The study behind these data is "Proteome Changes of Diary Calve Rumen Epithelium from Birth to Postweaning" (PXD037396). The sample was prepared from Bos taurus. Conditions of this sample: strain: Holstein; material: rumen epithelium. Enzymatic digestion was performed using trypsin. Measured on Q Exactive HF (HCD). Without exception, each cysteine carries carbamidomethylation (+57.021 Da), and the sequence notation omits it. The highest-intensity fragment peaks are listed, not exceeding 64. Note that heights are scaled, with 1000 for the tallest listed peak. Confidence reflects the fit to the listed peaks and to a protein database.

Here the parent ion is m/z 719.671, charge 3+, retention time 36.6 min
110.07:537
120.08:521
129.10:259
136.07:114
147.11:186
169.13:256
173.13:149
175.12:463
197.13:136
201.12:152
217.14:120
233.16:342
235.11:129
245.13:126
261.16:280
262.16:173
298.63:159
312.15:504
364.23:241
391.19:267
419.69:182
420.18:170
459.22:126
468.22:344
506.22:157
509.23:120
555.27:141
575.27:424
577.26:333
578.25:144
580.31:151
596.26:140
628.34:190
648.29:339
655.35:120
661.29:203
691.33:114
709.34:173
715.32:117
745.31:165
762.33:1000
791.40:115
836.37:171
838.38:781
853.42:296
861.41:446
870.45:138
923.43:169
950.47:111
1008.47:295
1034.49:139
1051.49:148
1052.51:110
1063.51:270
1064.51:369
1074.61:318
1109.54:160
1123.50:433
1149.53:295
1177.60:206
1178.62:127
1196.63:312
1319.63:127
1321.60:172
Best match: HYHASLEPVDFVNAADESR (0.99)
Modified residues: none
Formula: C94H137N27O32
Neutral mass: 2155.991 Da
Fragment ions: imm. H 110.07, imm. F 120.08, imm. Y 136.07, int(PV-CO) 169.13, int(SL-CO) 173.13, y1 175.12, int(PV) 197.13, int(SL) 201.12, b5²⁺ 298.63, int(PVD) 312.15, y3 391.19, b7²⁺ 419.69, int(PVDF) 459.22, b8²⁺ 468.22, y4 506.22, b4 509.23, b10²⁺ 575.27, y5 577.26, b5-H2O 578.25, b5 596.26, y6 648.29, b6-H2O 691.33, b6 709.34, y7-NH3 745.31, y7 762.33, b7 838.38, y8 861.41, y9 1008.47, b9 1034.49, y10 1123.50, b10 1149.53, y12 1319.63